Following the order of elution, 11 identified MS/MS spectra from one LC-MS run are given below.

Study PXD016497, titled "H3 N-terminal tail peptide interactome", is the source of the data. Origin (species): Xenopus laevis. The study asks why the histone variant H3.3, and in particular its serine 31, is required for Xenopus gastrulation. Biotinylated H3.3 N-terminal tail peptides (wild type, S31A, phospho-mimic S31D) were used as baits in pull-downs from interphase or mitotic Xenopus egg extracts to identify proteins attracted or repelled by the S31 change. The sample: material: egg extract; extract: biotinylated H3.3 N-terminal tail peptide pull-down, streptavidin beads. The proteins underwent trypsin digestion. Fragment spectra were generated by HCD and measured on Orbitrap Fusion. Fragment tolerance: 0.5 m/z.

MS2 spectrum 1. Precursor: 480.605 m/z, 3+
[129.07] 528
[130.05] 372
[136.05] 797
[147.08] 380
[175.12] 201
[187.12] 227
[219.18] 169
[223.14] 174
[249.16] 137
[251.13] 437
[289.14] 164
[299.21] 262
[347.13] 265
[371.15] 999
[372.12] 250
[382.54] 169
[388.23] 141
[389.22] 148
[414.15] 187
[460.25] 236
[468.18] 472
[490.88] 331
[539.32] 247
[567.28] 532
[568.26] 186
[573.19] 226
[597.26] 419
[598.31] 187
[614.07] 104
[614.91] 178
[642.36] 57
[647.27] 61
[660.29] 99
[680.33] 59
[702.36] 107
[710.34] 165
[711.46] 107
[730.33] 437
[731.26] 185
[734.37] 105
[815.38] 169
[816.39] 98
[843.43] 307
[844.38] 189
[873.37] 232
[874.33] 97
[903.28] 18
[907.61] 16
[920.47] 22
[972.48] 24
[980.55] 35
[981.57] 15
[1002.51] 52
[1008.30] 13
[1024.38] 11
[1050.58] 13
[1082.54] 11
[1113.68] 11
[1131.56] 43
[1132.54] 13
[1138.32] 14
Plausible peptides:
1. RVDPVYIHLAEK 0.99
Modified residues: none
Molecular formula: C66H106N18O18
Monoisotopic mass: 1438.7932 Da
Bond coverage: 9 of 11
Ion assignments:
129.07: a1 or y1-H2O
136.05: immonium Y
147.08: y1
299.21: y5 2+
347.13: y3
371.15: b3
372.12: b3 isotope
460.25: y4
468.18: b4
490.88: b8 2+
539.32: a5
567.28: b5
568.26: b5 isotope
597.26: y5
598.31: y5 isotope
642.36: y11 2+
647.27: b11 2+
710.34: y6
730.33: b6
731.26: b6 isotope
843.43: b7
844.38: b7 isotope
873.37: y7
874.33: y7 isotope
972.48: y8
980.55: b8
981.57: b8 isotope

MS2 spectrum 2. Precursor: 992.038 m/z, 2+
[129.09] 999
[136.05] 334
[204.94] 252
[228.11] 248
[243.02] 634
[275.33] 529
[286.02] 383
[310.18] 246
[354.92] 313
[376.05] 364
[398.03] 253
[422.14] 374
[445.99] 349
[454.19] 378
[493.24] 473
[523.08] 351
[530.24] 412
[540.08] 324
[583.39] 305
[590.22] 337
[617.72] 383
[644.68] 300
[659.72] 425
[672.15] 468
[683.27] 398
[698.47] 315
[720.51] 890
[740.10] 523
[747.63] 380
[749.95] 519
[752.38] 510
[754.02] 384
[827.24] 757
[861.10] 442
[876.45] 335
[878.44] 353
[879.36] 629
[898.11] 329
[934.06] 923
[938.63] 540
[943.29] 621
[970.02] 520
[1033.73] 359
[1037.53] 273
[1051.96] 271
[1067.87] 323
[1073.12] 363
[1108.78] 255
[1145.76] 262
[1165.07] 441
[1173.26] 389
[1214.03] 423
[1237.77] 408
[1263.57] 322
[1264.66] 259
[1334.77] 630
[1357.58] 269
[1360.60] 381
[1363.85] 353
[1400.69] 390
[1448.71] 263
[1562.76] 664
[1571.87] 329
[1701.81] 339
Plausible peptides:
1. VQGGGALEDSHLVAGVAFKK 0.90
Modified residues: none
Molecular formula: C88H143N25O27
Monoisotopic mass: 1982.0585 Da
Bond coverage: 8 of 19
Ion assignments:
129.09: y1-H2O
228.11: b2
275.33: y2
422.14: y3
493.24: y4
583.39: b7
720.51: y7
827.24: b9
878.44: y18 2+
1263.57: b13
1264.66: b13 isotope
1334.77: b14
1400.69: y13

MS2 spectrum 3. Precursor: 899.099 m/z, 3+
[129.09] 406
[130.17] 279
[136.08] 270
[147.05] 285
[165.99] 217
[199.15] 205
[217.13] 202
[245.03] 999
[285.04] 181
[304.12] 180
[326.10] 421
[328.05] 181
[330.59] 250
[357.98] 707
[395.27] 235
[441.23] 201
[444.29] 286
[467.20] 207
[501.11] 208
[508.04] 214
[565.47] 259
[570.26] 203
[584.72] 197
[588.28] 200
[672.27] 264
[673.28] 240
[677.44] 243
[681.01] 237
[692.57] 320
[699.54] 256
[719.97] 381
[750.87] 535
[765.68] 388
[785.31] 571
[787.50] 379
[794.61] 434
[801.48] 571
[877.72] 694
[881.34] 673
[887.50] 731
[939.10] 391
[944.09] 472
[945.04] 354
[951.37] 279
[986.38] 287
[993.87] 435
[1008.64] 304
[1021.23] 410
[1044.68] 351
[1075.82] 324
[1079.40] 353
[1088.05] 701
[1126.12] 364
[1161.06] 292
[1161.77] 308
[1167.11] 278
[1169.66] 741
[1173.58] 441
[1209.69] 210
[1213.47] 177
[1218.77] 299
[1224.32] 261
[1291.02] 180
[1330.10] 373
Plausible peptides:
1. DEIYSTVNNAYHVSSKPEGNELTK 0.99
Modified residues: none
Molecular formula: C116H179N31O43
Monoisotopic mass: 2694.2773 Da
Bond coverage: 8 of 23
Ion assignments:
129.09: y1-H2O
136.08: immonium Y
147.05: y1
217.13: a2
245.03: b2
357.98: b3
444.29: y8 2+
887.50: y8 or y16 2+
993.87: y18 2+
1044.68: y19 2+
1088.05: y20 2+
1169.66: y21 2+
1291.02: y23 2+

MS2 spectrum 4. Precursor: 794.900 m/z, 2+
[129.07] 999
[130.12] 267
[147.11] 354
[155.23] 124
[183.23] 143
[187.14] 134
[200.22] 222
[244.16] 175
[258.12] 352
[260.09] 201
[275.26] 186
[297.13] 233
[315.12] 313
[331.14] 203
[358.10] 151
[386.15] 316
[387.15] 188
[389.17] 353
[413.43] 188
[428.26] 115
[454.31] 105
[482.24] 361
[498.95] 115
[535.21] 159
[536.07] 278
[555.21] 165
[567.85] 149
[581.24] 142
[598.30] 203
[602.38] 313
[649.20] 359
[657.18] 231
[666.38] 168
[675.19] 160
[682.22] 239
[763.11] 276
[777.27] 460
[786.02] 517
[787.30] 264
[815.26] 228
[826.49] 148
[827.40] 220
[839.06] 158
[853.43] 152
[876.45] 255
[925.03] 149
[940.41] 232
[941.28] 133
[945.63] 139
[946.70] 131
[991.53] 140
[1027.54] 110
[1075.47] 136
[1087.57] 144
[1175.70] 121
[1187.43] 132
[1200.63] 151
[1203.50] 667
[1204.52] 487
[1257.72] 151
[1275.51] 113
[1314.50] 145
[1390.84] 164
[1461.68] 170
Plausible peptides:
1. KADAPDDLNFLNQK 0.99
Modified residues: none
Molecular formula: C69H109N19O24
Monoisotopic mass: 1587.7893 Da
Bond coverage: 11 of 13
Ion assignments:
129.07: y1-H2O
147.11: y1
200.22: b2
258.12: y2-NH3
275.26: y2
297.13: b3-H2O
315.12: b3
358.10: a4
386.15: b4
389.17: y3
581.24: b6-NH3
598.30: b6
602.38: y10 2+
649.20: y5
786.02: p-H2O 2+
826.49: b8
876.45: y7
940.41: b9
941.28: b9 isotope
991.53: y8
1087.57: b10
1200.63: b11
1203.50: y10
1204.52: y10 isotope
1314.50: b12

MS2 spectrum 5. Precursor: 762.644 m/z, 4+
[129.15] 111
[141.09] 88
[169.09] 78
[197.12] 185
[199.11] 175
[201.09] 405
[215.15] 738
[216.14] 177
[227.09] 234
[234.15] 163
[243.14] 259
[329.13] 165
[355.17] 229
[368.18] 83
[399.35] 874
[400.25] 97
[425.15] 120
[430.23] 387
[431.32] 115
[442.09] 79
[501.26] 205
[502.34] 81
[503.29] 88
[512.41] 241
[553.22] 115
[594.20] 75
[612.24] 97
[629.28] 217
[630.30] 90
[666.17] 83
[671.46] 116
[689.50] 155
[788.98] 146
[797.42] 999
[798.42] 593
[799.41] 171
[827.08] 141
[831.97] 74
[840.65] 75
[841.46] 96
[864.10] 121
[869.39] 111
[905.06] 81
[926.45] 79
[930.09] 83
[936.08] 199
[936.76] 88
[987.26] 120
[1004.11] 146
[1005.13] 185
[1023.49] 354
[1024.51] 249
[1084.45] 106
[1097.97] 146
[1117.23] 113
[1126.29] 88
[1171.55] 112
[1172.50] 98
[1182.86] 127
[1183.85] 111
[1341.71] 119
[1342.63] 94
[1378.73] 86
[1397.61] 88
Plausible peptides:
1. ELAEQLGLSTGDKEKAPGAEPEPAQAPVSK 0.99
Modified residues: none
Molecular formula: C131H215N35O48
Monoisotopic mass: 3046.5459 Da
Bond coverage: 12 of 29
Ion assignments:
129.15: y1-H2O
215.15: a2
234.15: y2
243.14: b2
399.35: y8 2+
425.15: b4-H2O
430.23: y4
431.32: y4 isotope
501.26: y5
502.34: y5 isotope
512.41: y10 2+
553.22: b5-H2O
629.28: y6
630.30: y6 isotope
689.50: y14 2+
788.98: y16 2+ or y24 3+
797.42: y8
798.42: y8 isotope
869.39: y26 3+
926.45: y9
936.08: y28 3+
1023.49: y10
1097.97: y22 2+
1117.23: b22-H2O 2+
1126.29: b22 2+
1182.86: y24 2+

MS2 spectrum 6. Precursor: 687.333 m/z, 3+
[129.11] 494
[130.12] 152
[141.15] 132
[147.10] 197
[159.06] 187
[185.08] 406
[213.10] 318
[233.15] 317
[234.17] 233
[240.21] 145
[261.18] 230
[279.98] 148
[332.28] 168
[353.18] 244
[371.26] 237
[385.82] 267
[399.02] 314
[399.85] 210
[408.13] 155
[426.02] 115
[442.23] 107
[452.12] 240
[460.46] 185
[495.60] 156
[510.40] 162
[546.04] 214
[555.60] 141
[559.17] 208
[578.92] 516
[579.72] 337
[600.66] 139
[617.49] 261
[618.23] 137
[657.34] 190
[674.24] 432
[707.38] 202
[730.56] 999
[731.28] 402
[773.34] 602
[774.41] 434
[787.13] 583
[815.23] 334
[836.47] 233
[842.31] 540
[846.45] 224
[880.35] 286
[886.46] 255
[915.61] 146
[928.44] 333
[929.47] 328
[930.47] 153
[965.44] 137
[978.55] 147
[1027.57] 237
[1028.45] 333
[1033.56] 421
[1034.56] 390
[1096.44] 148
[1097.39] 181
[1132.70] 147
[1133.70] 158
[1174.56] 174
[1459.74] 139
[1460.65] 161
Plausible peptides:
1. ETASVLPEHMEESLSSVSK 0.99
Modified residues: none
Molecular formula: C86H142N22O34S
Monoisotopic mass: 2058.9780 Da
Bond coverage: 9 of 18
Ion assignments:
129.11: y1-H2O
147.10: y1
213.10: b2-H2O
371.26: b4-H2O
617.49: y11 2+
707.38: y7
730.56: y13 2+
787.13: y14 2+
836.47: y8 or y15 2+
880.35: y16 2+
915.61: y17 2+
965.44: y9
1096.44: y10
1459.74: y13

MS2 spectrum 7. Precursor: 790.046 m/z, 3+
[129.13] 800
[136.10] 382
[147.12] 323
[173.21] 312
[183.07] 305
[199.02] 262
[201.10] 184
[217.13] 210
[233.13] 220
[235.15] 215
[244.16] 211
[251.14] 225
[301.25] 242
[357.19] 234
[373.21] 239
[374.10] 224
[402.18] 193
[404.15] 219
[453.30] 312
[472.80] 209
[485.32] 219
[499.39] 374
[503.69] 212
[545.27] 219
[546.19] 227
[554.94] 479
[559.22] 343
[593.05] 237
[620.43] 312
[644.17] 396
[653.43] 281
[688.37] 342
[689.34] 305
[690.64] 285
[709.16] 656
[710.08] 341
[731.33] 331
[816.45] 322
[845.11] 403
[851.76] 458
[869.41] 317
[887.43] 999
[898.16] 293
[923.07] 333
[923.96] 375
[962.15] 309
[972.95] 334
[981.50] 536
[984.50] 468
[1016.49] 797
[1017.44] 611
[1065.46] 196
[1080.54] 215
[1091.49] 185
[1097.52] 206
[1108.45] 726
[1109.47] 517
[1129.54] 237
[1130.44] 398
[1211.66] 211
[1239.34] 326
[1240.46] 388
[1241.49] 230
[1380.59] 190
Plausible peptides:
1. EFRFEPSSQMIEAQEGQNLK 0.99
Modified residues: none
Molecular formula: C102H158N28O35S
Monoisotopic mass: 2367.1165 Da
Bond coverage: 11 of 19
Ion assignments:
129.13: y1-H2O
147.12: y1
217.13: b3 2+
357.19: y3-NH3
404.15: b6 2+
554.94: b9 2+
559.22: y5
620.43: b10 2+
688.37: y6
709.16: b5
710.08: b5 isotope
816.45: y7
887.43: y8
1016.49: y9
1017.44: y9 isotope
1080.54: a9
1091.49: b9-NH3
1108.45: b9
1109.47: b9 isotope
1129.54: y10

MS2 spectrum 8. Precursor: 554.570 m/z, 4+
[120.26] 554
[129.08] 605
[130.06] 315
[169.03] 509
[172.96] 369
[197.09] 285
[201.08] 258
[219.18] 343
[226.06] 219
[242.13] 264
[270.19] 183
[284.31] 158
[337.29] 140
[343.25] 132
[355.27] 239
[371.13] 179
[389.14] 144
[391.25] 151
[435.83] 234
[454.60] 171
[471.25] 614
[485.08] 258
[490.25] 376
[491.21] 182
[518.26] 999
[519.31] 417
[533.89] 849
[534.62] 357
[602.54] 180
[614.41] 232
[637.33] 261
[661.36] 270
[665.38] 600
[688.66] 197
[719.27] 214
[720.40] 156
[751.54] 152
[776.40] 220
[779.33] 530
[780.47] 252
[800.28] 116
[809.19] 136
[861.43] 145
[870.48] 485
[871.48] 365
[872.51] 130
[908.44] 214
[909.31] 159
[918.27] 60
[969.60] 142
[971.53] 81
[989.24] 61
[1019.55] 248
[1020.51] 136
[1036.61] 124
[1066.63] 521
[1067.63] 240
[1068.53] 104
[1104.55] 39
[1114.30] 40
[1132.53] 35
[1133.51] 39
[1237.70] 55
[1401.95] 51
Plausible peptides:
1. RITFFNEQLPVASKLPQVK 0.99
Modified residues: none
Molecular formula: C103H167N27O27
Monoisotopic mass: 2214.2525 Da
Bond coverage: 11 of 18
Ion assignments:
129.08: a1 or y1-H2O
242.13: a2
270.19: b2
343.25: a3
371.13: b3
435.83: y8 2+
454.60: b7 2+
471.25: y4
485.08: y9 2+
490.25: a4
518.26: b4
519.31: b4 isotope
533.89: y10 2+
637.33: a5
665.38: b5
719.27: y13 2+
776.40: y14 2+
779.33: b6
780.47: b6 isotope
870.48: y8
908.44: b7
909.31: b7 isotope
969.60: y9
1036.61: b8
1066.63: y10
1067.63: y10 isotope
1132.53: b9-NH3

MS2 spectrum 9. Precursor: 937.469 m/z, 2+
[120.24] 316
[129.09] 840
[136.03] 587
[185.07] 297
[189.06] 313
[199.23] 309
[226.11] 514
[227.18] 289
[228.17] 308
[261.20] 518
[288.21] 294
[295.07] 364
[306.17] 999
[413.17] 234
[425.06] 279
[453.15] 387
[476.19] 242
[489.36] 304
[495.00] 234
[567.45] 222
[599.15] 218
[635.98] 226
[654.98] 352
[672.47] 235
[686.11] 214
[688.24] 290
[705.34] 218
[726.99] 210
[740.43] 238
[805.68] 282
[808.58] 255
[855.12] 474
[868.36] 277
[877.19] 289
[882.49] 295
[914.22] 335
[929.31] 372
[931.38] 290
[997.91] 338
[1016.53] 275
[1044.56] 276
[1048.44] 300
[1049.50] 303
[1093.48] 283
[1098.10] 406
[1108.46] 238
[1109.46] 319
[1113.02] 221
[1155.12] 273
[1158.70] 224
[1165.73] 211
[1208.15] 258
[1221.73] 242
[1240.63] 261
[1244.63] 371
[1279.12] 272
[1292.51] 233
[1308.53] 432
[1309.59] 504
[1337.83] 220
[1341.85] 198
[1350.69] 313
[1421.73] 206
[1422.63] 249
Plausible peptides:
1. SAFFLSNGM[+15.9949]YPHKLVF 0.90
Modified residues: oxidation on M9
Molecular formula: C90H128N20O22S
Monoisotopic mass: 1872.9233 Da
Bond coverage: 6 of 15
Ion assignments:
120.24: immonium F
136.03: immonium Y
288.21: b3-H2O
306.17: b3
425.06: a4
453.15: b4
654.98: y11 2+
740.43: y6
855.12: b15 2+
929.31: p-NH3 2+
1221.73: y10
1308.53: y11
1421.73: y12

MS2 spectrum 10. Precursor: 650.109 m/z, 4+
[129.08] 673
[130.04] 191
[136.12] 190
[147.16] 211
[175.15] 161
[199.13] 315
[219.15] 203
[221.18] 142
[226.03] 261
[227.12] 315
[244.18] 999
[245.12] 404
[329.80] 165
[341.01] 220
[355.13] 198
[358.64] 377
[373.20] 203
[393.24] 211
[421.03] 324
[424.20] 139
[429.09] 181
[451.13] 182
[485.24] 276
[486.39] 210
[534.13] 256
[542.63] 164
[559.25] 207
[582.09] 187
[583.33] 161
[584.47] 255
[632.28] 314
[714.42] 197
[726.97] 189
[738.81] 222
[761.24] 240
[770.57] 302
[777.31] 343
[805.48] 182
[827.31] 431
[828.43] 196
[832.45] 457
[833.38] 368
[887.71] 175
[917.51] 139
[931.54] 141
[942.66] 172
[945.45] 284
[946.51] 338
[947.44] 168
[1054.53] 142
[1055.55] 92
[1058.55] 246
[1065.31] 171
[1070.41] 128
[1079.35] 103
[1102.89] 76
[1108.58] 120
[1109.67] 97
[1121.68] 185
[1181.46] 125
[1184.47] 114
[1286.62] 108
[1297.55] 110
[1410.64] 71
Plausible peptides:
1. [-17.0265]-QATHLINALIKDPDKEIDELIPK 0.99
Modified residues: cyclisation to pyroglutamate on the N-terminus
Molecular formula: C117H193N29O37
Monoisotopic mass: 2596.4112 Da
Bond coverage: 10 of 22
Ion assignments:
129.08: y1-H2O
147.16: y1
226.03: y2-H2O
227.12: y2-NH3
244.18: y2
421.03: b4
534.13: b5
714.42: y6
761.24: b7
770.57: y13 2+
827.31: y7
828.43: y7 isotope
832.45: b8
917.51: a9
942.66: b17 2+
945.45: b9
1058.55: b10

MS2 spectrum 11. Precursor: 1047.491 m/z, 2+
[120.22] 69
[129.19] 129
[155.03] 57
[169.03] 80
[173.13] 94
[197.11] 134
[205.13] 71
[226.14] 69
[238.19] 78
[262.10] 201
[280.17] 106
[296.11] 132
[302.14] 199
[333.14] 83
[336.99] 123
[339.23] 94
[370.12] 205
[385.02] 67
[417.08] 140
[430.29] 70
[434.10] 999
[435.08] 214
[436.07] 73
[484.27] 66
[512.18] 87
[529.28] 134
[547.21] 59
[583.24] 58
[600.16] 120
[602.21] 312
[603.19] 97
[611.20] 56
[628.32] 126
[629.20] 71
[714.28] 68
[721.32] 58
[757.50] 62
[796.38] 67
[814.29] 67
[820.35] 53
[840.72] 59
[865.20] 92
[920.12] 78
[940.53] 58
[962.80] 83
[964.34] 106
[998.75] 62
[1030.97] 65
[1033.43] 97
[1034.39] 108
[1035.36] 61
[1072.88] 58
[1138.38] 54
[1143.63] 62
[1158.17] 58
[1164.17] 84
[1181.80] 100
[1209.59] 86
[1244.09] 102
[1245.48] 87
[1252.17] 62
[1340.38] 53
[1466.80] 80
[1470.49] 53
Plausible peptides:
1. FNAPVVPSTFNFGNPAPGM[+15.9949]N 0.99
Modified residues: oxidation on M19
Molecular formula: C95H136N24O28S
Monoisotopic mass: 2092.9677 Da
Bond coverage: 10 of 19
Ion assignments:
262.10: b2
280.17: y2
333.14: b3
336.99: y3
417.08: y4-NH3
430.29: b4
434.10: y4
435.08: y4 isotope
512.18: b5-NH3
529.28: b5
602.21: y6
603.19: y6 isotope
611.20: b6-NH3
628.32: b6
1034.39: y10
1035.36: y10 isotope
1466.80: y14